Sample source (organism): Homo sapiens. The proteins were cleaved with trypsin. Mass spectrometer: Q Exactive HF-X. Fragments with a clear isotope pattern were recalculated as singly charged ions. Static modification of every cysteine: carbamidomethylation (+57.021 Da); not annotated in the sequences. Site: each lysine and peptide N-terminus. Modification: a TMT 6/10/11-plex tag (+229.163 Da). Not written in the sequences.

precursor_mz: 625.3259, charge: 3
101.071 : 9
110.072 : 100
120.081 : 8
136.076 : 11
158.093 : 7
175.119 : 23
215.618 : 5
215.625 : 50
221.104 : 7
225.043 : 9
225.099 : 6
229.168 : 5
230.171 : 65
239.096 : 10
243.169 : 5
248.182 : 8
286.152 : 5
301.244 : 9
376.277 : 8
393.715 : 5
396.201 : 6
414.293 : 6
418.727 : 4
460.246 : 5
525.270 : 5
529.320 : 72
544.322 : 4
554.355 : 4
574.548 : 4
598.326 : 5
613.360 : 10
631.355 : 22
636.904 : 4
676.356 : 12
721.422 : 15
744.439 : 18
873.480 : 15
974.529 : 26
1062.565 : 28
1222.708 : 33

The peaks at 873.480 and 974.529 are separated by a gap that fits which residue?
For a gap of 101.049, the match is threonine (T), with residue mass 101.048.

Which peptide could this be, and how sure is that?
LADM(+15.99)HSTEISLQQR
Match confidence: 0.99
Competing matches: none

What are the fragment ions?
175.119	y1
544.322	y4
631.355	y5
744.439	y6
873.480	y7
974.529	y8
414.293	b2
529.320	b3
676.356	b4
158.093	y1-17
286.152	y2-17
225.099	internal-HS
101.071	imm. Q
110.072	imm. H
230.171	tag ion

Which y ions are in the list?
y1, y4, y5, y6, y7 and y8.

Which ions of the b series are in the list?
b2, b3 and b4.

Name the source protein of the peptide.
Nuclear pore complex protein Nup155 (NUP155, O75694), residues 1101 to 1114.